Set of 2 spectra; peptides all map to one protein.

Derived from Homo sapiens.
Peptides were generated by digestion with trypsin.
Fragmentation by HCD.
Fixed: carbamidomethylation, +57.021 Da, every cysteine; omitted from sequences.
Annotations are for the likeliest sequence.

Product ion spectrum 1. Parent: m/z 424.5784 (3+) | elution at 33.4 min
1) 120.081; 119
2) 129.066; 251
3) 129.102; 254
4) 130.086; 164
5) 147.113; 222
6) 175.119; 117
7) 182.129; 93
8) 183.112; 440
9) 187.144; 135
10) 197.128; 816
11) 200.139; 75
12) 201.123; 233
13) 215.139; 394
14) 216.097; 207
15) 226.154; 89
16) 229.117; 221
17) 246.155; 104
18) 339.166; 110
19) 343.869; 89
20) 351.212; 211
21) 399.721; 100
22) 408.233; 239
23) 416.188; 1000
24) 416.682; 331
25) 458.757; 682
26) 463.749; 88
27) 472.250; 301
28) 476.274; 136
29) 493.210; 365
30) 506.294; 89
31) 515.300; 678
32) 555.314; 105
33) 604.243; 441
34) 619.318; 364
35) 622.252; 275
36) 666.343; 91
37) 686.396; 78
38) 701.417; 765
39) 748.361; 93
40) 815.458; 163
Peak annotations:
147.113,y1 +K
476.274,y4 +SLE
701.417,y6 +PK
351.212,y6^2
815.458,y7 +N
408.233,y7^2
458.757,y8^2 +T
515.300,y9^2 +L
343.869,y9^3
129.102,y1-H2O
130.086,y1-NH3
399.721,y7-NH3^2
506.294,y9-H2O^2
215.139,a2
555.314,int. PKSLE
Rank 1: EILTNPKSLEK (prob. 0.99)

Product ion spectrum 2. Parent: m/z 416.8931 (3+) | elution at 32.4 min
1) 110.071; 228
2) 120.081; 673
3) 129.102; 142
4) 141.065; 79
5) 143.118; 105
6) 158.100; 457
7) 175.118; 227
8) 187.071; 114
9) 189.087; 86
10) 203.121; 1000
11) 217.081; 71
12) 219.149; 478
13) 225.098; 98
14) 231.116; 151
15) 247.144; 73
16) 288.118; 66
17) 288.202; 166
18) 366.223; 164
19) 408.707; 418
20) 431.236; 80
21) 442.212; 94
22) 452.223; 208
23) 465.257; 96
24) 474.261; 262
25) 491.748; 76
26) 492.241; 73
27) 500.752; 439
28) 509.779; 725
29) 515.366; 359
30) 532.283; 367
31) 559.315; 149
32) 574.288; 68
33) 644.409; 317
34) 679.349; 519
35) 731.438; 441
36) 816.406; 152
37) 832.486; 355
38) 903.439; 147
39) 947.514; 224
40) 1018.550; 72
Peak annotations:
175.118,y1 +R
288.202,y2 +L
515.366,y4 +VK
644.409,y5 +E
731.438,y6 +S
366.223,y6^2
832.486,y7 +T
947.514,y8 +D
474.261,y8^2
1018.550,y9 +A
509.779,y9^2
559.315,y10^2 +V
231.116,b2 +MV
465.257,y8-H2O^2
203.121,a2
187.071,int. AD
189.087,int. TS
217.081,int. DT
288.118,int. ADT
Rank 1: MVADTSEVKLR (prob. 0.99)

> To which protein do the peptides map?
Putative nucleotidyltransferase MAB21L1 (MAB21L1, Q13394).

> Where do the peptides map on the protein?
MVADTSEVKLR (151-161), EILTNPKSLEK (348-358).

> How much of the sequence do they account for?
22 of 359 residues, which is 6%.